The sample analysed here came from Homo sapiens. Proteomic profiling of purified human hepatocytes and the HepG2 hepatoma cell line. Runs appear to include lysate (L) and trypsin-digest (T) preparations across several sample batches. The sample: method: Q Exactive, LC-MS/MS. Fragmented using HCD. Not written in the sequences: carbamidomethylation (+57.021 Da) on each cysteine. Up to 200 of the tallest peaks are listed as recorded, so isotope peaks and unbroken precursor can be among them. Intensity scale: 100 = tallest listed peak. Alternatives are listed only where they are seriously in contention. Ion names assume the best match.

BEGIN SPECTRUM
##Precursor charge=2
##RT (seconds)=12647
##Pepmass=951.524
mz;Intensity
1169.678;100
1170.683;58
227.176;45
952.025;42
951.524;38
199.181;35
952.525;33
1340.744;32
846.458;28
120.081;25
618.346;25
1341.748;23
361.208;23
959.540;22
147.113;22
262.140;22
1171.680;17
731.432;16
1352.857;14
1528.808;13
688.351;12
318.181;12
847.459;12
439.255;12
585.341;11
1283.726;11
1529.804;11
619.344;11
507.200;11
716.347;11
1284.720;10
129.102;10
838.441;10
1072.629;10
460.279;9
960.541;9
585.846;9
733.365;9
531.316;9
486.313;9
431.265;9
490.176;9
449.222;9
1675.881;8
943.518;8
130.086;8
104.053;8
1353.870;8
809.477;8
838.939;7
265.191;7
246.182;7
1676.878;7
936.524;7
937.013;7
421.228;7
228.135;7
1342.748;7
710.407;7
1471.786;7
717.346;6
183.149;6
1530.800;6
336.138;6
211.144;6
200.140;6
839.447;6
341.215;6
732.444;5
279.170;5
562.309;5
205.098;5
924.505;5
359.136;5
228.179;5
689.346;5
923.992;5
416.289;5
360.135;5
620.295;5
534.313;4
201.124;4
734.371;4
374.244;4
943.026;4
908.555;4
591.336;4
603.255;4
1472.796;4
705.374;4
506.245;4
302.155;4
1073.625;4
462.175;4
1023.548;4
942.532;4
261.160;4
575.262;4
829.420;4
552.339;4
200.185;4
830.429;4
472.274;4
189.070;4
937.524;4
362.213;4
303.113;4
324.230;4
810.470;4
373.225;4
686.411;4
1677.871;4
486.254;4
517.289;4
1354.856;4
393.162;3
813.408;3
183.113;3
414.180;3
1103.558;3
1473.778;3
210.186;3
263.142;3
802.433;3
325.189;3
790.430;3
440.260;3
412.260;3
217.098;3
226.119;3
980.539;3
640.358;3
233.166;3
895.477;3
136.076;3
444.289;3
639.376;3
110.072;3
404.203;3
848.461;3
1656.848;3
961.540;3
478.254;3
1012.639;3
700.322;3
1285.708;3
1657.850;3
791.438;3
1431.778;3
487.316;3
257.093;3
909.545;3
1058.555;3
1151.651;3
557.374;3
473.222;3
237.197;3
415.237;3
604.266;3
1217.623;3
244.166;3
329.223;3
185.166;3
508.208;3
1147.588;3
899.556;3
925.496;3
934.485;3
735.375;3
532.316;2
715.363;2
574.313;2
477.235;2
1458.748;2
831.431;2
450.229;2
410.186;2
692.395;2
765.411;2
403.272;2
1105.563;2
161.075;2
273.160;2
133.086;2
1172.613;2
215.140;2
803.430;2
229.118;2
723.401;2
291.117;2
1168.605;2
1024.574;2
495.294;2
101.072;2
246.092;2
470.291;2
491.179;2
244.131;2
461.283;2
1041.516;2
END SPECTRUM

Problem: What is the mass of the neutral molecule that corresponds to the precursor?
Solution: Evaluating 2 × (m/z − 1.00728) gives 1901.033 Da.

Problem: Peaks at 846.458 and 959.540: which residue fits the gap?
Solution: A residue mass of 113.084, that of leucine or isoleucine (L/I), matches the observed gap of 113.082.

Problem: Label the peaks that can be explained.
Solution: 104.053 = immonium M, 120.081 = immonium F, 129.102 = y1-H2O, 130.086 = y1-NH3, 147.113 = y1, 161.075 = internal-GM-CO, 183.113 = internal-IS-H2O, 183.149 = internal-PL-CO, 189.070 = internal-GM, 199.181 = a2, 200.185 = a2 iso1, 201.124 = internal-IS, 205.098 = internal-FG, 211.144 = internal-PL, 227.176 = b2, 228.179 = b2 iso1, 229.118 = internal-LD, 233.166 = internal-LF-CO, 244.131 = y2-H2O, 246.092 = internal-GMG, 261.160 = internal-LF, 262.140 = y2, 263.142 = y2 iso1, 303.113 = internal-MGN, 318.181 = internal-LFG, 324.230 = internal-PLL, 325.189 = internal-NPL, 336.138 = internal-FGM, 360.135 = internal-GMGN, 361.208 = y3, 362.213 = y3 iso1, 374.244 = b3, 393.162 = internal-FGMG, 403.272 = a4, 431.265 = b4, 439.255 = internal-PLLD, 440.260 = internal-PLLD iso1, 449.222 = internal-LFGM, 450.229 = internal-LFGM iso1, 460.279 = y4, 461.283 = y4 iso1, 531.316 = y5, 532.316 = y5 iso1, 534.313 = a5, 552.339 = internal-PLLDI, 562.309 = b5, 585.341 = y11++, 585.846 = y11++ iso1, 618.346 = y6, 619.344 = y6 iso1, 639.376 = internal-PLLDIS, 705.374 = a7, 715.363 = b7-H2O, 716.347 = b7-NH3, 717.346 = b7-NH3 iso1, 731.432 = y7, 733.365 = b7, 734.371 = b7 iso1, 735.375 = b7 iso2, 838.441 = y16++, 838.939 = y16++ iso1, 839.447 = y16++ iso2, 846.458 = y8, 847.459 = y8 iso1, 848.461 = y8 iso2, 925.496 = b9-H2O, 951.524 = prec++, 952.025 = prec++ iso1, 952.525 = prec++ iso2, 959.540 = y9, 960.541 = y9 iso1, 961.540 = y9 iso2, 1072.629 = y10, 1073.625 = y10 iso1, 1169.678 = y11, 1170.683 = y11 iso1, 1171.680 = y11 iso2, 1283.726 = y12, 1284.720 = y12 iso1, 1340.744 = y13, 1341.748 = y13 iso1, 1342.748 = y13 iso2, 1471.786 = y14, 1472.796 = y14 iso1, 1528.808 = y15, 1529.804 = y15 iso1, 1530.800 = y15 iso2, 1675.881 = y16, 1676.878 = y16 iso1, 1677.871 = y16 iso2

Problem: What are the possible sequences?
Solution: ILFGMGNPLLDISAVVDK
How sure: near certain, 99%